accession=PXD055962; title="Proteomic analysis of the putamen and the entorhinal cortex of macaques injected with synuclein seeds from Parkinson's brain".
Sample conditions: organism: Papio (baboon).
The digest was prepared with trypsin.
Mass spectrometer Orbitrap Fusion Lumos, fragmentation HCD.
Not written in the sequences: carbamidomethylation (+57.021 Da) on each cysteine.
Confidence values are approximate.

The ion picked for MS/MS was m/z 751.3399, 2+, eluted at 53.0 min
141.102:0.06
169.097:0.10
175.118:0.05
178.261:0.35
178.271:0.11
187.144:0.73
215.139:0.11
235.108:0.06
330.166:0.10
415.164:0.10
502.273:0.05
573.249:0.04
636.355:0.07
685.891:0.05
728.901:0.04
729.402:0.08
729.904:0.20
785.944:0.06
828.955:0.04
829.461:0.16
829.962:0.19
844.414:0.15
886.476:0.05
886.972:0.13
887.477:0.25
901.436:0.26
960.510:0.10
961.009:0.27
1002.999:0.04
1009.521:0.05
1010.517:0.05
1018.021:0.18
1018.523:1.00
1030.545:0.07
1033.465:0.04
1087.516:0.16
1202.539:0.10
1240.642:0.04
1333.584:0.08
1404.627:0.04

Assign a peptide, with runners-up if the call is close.
PAMDWGPSLEENR
P(correct): 99%

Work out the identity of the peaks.
141.102 is a2, 169.097 is b2, 175.118 is y1, 415.164 is b4, 844.414 is y7, 901.436 is y8, 1087.516 is y9, 1202.539 is y10, 1333.584 is y11, 1404.627 is y12